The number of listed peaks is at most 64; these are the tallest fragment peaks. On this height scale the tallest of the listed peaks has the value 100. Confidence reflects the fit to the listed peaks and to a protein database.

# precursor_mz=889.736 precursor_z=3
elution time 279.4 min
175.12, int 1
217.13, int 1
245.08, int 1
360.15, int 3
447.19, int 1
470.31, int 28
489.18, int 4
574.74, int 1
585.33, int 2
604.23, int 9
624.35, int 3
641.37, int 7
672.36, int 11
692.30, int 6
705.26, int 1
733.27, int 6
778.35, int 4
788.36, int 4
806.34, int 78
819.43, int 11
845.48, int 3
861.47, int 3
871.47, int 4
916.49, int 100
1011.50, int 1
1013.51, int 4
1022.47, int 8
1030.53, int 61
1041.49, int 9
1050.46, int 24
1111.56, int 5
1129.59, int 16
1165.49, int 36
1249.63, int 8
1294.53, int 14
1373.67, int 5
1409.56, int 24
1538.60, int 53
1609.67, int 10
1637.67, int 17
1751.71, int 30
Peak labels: y1 (175.12), y4 (470.31), y5 (585.33), y6 (672.36), y7 (819.43), y8 (916.49), y9 (1030.53), y10 (1129.59), y12 (1373.67), b6 (692.30), b7 (806.34), b9 (1050.46), b10 (1165.49), b11 (1294.53), b12 (1409.56), b13 (1538.60), b14 (1637.67), b15 (1751.71), b10-NH3++ (574.74), a7 (778.35), a9 (1022.47), a14 (1609.67), DE internal (245.08), PFD internal (360.15), PFSD internal (447.19), PFDEDE internal (733.27)
ID: [Acetyl]-AGRYDSNPFDEDEVNPFSDPVVR
Posterior probability: 99%
Close rivals: none
Modifications: acetylation on the N-terminus
Chemical formula: C116H167N31O42
Matched intensity: 89%
Organism: Physcomitrium patens
Measured neutral mass: 2666.186 Da

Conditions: Organism(s): Physcomitrium patens. The proteins underwent trypsin digestion. Acquisition was done on LTQ Orbitrap Velos.